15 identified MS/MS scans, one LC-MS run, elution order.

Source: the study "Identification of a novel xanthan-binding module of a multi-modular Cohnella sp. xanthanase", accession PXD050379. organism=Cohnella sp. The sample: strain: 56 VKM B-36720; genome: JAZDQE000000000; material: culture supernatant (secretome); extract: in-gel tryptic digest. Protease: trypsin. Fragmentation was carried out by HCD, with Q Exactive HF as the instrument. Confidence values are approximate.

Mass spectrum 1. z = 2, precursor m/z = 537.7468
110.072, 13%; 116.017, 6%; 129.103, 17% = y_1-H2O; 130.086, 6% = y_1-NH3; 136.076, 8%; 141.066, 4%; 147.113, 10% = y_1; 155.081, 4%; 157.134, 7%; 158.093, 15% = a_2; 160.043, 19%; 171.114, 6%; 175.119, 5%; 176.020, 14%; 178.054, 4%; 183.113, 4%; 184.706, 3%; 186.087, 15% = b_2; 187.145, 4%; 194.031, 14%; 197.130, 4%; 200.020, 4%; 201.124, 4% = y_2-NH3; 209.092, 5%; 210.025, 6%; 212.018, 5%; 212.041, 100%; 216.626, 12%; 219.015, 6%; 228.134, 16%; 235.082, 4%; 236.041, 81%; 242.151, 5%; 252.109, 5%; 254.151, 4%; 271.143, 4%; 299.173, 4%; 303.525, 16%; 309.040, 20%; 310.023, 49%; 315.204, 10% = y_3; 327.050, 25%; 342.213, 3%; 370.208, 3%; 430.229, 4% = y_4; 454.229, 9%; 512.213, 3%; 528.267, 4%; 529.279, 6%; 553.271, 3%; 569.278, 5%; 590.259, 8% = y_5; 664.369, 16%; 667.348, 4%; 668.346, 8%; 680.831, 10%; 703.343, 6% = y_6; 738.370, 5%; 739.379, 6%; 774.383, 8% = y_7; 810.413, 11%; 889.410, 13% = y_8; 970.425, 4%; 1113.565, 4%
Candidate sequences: {"NADAIC[Carbamidomethyl]DPAK": "90%"}
Modifications: carbamidomethylation on C6
Formula: C43H71N13O17S
Monoisotopic mass: 1073.4812 Da

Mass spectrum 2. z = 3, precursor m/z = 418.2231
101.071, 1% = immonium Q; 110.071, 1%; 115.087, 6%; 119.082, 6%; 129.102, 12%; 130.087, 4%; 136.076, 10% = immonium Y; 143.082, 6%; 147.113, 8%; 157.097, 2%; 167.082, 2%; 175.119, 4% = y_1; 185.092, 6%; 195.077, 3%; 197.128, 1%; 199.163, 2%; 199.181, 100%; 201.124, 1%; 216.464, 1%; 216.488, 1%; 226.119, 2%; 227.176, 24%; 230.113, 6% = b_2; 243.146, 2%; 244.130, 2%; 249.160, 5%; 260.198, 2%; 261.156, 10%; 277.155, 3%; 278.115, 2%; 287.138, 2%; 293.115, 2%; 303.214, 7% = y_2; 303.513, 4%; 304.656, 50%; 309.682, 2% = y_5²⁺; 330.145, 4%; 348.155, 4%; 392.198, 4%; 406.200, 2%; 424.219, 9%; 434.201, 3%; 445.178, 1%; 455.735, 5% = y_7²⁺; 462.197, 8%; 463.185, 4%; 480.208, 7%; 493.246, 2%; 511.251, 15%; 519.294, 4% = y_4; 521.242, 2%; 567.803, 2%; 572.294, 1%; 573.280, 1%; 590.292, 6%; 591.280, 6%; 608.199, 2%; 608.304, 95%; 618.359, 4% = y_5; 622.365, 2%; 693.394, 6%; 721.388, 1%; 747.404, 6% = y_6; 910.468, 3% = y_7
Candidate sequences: {"TQIYEVTDKR": "90%"}
Modifications: none
Formula: C54H89N15O19
Monoisotopic mass: 1251.6459 Da

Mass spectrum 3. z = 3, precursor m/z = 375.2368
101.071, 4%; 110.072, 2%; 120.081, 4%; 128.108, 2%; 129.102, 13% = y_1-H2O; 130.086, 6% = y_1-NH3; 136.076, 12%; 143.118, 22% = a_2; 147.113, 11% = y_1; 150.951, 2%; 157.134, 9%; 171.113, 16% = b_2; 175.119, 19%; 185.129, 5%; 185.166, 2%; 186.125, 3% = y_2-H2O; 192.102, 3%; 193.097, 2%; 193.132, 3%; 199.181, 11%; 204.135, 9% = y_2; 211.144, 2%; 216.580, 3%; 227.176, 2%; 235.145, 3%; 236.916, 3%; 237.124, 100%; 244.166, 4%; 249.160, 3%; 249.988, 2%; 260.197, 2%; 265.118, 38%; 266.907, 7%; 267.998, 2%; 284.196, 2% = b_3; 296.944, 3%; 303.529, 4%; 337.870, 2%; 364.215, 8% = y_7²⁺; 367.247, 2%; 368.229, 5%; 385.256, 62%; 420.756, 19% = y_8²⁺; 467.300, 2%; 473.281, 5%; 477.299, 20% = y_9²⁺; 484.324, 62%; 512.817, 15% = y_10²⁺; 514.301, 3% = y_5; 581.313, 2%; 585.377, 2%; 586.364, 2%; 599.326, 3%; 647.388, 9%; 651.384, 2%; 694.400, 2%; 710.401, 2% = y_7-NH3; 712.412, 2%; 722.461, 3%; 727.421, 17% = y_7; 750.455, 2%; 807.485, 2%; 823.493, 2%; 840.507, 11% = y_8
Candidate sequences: {"VALIGRPNVGK": "99%"}
Modifications: none
Formula: C50H90N16O13
Monoisotopic mass: 1122.6873 Da

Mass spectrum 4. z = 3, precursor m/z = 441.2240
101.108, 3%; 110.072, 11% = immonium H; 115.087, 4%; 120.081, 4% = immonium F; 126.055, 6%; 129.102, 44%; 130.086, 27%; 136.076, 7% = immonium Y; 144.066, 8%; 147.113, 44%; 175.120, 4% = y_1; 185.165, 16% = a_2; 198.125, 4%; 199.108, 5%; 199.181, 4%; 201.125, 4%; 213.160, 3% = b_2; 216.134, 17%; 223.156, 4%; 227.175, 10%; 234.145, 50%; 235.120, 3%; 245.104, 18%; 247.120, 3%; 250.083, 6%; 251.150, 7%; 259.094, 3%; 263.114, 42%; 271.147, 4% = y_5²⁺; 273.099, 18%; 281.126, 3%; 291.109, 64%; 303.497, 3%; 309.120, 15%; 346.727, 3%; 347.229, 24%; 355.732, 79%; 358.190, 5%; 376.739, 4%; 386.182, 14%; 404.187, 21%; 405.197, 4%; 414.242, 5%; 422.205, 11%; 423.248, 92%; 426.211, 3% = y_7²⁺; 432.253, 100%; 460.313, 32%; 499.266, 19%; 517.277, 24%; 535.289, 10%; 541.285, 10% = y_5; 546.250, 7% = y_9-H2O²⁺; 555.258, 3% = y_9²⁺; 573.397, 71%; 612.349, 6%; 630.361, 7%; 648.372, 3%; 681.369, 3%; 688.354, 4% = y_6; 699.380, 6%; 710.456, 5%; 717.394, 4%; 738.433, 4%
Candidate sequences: {"LVEEYFHSAAR": "90%"}
Modifications: none
Formula: C60H88N16O18
Monoisotopic mass: 1320.6463 Da

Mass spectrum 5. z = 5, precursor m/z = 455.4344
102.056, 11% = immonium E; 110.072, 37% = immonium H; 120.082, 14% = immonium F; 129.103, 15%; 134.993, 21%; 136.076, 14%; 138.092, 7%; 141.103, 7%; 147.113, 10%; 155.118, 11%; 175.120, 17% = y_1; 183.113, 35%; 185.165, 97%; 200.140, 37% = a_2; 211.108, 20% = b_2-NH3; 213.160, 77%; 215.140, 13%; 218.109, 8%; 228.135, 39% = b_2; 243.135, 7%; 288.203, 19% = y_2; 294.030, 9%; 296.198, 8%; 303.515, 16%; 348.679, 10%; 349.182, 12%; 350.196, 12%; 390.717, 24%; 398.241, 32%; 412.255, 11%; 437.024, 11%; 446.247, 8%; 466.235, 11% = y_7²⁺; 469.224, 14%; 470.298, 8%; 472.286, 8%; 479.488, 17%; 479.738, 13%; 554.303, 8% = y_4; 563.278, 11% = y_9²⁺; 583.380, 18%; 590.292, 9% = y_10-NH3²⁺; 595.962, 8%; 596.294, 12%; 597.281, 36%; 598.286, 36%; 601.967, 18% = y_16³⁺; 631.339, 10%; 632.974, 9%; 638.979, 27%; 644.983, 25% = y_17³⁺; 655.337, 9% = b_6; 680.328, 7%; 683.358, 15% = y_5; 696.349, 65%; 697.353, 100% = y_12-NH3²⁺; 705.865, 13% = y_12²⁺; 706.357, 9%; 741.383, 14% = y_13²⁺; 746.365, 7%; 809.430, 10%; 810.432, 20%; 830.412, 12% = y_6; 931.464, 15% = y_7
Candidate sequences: {"LNIEANHATLAGHTFEHELR": "99%"}
Modifications: none
Formula: C99H153N31O31
Monoisotopic mass: 2272.1349 Da

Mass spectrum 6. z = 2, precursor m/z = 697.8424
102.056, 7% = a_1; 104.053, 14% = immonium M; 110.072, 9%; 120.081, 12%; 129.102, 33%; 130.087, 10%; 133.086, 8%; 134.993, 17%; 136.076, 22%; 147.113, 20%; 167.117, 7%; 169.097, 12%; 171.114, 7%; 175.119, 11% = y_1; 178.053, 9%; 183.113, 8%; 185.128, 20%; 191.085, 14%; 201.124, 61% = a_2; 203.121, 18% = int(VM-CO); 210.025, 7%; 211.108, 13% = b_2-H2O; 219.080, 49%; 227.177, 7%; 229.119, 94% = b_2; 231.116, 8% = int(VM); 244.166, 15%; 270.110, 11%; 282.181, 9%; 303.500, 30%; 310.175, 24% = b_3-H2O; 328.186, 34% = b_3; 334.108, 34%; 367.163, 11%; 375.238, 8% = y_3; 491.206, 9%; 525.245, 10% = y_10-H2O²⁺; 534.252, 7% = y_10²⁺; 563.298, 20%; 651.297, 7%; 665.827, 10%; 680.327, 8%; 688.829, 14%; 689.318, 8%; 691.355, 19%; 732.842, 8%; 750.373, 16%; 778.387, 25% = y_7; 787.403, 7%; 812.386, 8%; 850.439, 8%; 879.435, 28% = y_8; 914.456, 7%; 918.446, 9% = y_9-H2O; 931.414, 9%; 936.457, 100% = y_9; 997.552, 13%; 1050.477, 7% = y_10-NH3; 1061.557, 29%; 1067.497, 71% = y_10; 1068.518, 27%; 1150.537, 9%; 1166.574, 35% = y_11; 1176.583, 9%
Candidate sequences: {"EVVMGTAQGM[Oxidation]SIR": "99%"}
Modifications: oxidation on M10
Formula: C56H99N17O20S2
Monoisotopic mass: 1393.6694 Da

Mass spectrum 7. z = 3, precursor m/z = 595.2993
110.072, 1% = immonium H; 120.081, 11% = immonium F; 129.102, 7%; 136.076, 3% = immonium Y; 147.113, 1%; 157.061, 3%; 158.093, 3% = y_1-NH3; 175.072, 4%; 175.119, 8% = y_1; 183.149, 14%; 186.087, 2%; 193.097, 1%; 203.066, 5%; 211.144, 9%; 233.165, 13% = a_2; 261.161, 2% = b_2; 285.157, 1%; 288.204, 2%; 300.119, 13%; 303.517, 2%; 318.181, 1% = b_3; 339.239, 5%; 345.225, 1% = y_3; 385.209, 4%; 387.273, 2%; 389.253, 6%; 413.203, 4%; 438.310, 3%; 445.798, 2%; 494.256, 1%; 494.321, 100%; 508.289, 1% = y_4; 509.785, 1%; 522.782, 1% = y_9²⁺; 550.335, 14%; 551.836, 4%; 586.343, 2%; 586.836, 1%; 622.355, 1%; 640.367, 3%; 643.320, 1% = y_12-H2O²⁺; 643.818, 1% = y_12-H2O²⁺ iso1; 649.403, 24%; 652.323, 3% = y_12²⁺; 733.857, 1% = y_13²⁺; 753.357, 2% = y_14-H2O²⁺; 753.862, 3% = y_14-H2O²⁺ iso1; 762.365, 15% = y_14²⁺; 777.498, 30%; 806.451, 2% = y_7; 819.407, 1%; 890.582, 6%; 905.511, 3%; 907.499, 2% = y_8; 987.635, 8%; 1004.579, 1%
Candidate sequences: {"FIGYSGDHTNALYAVR": "99%"}
Modifications: none
Formula: C81H118N22O24
Monoisotopic mass: 1782.8689 Da

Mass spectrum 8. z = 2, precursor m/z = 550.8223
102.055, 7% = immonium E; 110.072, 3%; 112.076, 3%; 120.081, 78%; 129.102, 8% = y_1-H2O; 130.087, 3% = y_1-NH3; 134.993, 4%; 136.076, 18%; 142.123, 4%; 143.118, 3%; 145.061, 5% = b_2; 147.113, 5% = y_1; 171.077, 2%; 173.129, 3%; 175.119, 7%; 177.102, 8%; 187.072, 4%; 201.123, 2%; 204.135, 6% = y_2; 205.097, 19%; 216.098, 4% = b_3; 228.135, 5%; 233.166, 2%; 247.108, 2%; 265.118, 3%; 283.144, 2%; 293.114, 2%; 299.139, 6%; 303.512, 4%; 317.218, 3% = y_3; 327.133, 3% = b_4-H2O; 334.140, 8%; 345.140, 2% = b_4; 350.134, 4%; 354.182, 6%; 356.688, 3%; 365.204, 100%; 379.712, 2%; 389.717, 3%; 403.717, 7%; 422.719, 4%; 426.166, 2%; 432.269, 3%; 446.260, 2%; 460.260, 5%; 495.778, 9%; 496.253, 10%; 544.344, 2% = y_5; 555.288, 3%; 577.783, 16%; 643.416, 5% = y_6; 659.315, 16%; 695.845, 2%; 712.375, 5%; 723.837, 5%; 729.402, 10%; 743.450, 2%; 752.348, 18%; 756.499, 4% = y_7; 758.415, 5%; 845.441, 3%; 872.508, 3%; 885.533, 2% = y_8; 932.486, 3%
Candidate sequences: {"SGAELVQVIGK": "90%"}
Modifications: none
Formula: C48H85N13O16
Monoisotopic mass: 1099.6237 Da

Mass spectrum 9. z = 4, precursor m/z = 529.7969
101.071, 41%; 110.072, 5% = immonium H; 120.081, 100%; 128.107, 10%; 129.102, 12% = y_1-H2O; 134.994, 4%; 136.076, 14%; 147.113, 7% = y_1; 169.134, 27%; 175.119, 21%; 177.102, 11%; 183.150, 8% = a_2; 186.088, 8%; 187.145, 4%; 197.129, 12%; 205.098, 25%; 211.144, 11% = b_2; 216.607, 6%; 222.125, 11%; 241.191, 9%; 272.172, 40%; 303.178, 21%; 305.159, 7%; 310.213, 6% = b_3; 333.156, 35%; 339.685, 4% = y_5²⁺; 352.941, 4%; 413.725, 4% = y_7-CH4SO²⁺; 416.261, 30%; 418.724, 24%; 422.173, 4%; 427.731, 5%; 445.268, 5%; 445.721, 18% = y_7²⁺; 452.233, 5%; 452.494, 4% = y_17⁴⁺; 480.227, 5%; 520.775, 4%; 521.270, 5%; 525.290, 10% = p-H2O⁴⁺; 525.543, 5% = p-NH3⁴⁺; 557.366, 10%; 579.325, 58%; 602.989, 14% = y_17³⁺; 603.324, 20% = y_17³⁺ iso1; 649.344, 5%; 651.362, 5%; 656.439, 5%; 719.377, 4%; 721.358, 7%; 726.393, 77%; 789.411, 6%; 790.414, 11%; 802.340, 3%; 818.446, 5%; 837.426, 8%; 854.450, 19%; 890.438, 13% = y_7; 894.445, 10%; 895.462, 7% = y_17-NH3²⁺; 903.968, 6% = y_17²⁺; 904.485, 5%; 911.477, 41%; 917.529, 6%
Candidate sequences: {"IPVPIVLHGGSGVPDDM[Oxidation]IRK": "90%"}
Modifications: oxidation on M17
Formula: C94H158N26O27S
Monoisotopic mass: 2115.1510 Da

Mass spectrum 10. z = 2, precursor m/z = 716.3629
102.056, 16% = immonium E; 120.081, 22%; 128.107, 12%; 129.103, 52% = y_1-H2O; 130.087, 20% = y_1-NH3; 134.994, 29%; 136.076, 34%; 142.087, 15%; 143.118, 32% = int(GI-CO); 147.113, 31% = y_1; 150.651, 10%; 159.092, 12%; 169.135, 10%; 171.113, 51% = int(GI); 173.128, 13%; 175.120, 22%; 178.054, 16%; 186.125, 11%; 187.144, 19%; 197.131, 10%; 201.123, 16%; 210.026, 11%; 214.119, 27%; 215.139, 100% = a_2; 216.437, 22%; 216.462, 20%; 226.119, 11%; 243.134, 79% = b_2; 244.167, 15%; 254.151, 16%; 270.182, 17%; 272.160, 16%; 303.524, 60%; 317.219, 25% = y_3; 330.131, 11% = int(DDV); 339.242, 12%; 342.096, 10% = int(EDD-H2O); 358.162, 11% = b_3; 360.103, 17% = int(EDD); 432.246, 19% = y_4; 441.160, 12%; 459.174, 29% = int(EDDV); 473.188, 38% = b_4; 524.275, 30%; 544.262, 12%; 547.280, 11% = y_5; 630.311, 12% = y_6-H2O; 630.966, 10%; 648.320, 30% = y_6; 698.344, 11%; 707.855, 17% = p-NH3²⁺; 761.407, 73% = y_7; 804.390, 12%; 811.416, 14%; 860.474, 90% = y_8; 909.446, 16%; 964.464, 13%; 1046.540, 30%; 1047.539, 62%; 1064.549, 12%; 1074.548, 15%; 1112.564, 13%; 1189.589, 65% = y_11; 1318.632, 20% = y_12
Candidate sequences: {"IEDDVVLTDDGIK": "99%"}
Modifications: none
Formula: C61H102N14O25
Monoisotopic mass: 1430.7141 Da

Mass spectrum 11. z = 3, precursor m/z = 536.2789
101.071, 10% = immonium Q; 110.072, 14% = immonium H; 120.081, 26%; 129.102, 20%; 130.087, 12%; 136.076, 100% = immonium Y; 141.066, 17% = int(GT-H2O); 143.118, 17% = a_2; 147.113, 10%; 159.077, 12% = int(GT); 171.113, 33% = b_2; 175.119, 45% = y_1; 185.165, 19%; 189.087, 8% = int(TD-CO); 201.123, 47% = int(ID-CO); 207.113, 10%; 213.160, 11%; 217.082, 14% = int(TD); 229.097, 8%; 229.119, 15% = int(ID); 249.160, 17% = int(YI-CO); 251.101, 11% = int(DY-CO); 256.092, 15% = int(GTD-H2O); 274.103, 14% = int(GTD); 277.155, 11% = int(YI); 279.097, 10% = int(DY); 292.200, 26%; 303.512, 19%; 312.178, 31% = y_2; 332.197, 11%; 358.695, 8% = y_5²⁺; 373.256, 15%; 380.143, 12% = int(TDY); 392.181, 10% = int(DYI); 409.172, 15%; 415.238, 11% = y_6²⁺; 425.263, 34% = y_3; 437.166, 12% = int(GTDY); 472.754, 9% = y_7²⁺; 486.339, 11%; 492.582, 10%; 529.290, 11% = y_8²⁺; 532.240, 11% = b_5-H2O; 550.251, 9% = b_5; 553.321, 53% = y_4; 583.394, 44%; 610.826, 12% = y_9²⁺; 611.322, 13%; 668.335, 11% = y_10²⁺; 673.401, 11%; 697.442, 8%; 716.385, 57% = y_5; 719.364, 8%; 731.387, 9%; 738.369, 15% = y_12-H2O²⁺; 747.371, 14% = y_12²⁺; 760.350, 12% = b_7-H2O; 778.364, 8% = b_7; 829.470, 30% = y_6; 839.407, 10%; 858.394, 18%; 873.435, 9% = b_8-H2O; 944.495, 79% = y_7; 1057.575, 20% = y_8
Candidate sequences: {"LGTDYIDLYQIHR": "99%"}
Modifications: none
Formula: C73H111N19O22
Monoisotopic mass: 1605.8151 Da

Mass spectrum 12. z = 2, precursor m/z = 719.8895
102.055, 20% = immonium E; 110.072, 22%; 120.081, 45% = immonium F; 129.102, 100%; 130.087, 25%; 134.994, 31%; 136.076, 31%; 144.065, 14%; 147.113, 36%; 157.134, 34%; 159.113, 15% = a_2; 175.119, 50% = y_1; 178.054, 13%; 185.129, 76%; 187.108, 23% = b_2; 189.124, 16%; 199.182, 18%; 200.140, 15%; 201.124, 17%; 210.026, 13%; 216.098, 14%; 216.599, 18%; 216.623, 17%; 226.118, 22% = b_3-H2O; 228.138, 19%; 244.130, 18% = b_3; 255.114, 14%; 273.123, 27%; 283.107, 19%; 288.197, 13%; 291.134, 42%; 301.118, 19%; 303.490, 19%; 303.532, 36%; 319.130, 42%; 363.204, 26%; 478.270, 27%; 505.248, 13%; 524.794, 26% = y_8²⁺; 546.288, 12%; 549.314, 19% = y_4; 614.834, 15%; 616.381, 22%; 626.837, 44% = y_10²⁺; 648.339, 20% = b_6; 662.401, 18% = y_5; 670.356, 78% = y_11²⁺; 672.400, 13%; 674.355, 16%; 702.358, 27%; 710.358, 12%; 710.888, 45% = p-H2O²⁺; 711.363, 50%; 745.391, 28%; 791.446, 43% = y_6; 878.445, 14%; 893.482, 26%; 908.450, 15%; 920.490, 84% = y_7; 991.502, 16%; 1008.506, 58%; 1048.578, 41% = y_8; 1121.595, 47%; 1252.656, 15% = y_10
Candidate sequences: {"VSGFKEELFNLR": "99%"}
Modifications: none
Formula: C66H103N17O19
Monoisotopic mass: 1437.7616 Da

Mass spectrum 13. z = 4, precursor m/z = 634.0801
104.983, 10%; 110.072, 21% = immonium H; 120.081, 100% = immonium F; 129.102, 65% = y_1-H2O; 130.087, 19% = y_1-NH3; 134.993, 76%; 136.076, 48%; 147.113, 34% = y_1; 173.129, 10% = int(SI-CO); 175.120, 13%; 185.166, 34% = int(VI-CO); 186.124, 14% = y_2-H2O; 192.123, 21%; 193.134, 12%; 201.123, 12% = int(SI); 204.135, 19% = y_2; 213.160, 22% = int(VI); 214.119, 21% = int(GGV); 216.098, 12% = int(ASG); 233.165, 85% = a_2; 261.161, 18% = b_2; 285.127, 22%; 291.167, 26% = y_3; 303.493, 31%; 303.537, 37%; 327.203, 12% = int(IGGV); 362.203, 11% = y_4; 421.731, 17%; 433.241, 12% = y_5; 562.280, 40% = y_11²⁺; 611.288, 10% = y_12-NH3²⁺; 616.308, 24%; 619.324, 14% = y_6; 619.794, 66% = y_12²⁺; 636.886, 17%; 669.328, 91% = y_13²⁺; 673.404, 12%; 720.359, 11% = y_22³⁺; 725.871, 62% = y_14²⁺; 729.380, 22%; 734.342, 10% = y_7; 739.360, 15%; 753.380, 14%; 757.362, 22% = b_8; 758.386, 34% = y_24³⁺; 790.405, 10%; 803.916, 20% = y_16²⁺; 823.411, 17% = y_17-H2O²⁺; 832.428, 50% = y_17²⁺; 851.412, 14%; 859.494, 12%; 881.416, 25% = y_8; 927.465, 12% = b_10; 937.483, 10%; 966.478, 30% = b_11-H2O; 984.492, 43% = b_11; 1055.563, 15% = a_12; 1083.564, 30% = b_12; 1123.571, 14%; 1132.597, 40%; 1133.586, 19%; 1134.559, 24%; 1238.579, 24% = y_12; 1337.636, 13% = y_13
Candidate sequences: {"FIGGHGTSIGGVIVDGGKFDWAASGK": "99%"}
Modifications: none
Formula: C115H173N31O34
Monoisotopic mass: 2532.2761 Da

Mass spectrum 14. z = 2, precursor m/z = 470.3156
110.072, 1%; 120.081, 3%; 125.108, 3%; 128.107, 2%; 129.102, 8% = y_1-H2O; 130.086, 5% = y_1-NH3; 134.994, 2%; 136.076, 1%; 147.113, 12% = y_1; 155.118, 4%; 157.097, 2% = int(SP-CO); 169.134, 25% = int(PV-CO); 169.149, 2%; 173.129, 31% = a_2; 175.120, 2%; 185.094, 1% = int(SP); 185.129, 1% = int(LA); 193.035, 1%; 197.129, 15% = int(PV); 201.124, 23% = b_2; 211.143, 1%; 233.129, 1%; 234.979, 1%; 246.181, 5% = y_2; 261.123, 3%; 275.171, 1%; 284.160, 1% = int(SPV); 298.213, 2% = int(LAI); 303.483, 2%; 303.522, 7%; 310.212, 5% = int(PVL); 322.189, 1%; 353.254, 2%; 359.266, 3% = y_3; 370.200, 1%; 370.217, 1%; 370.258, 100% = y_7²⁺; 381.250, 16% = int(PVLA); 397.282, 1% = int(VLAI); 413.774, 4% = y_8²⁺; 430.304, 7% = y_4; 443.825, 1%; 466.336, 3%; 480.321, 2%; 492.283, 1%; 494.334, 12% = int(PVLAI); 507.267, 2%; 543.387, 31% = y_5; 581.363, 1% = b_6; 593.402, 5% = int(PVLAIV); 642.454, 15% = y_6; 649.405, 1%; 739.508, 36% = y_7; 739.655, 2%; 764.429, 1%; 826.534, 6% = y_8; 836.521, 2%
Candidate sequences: {"LSPVLAIVK": "99%"}
Modifications: none
Formula: C45H82N10O11
Monoisotopic mass: 938.6165 Da

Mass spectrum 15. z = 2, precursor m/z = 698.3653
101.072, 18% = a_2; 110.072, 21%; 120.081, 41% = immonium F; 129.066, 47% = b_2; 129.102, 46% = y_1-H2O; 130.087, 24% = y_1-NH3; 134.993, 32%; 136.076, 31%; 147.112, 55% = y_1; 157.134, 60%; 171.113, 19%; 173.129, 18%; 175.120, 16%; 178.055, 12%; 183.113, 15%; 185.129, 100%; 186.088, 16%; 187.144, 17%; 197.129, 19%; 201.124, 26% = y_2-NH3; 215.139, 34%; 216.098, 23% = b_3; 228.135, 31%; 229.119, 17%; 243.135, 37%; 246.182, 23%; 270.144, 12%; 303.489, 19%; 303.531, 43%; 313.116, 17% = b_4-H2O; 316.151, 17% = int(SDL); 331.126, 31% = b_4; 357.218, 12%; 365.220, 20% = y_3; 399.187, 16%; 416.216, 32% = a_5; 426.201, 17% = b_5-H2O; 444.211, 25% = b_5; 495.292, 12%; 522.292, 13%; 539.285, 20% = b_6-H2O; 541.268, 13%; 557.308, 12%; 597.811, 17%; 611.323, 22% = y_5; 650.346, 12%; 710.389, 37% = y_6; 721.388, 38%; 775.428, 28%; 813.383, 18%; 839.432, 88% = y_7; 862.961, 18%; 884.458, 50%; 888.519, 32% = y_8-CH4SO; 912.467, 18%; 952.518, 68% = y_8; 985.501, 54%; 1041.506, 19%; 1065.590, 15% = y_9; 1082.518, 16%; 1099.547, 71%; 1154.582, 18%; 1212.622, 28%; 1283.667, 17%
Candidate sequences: {"GASDLLEVM[Oxidation]VFAK": "99%"}
Modifications: oxidation on M9
Formula: C62H102N14O20S
Monoisotopic mass: 1394.7116 Da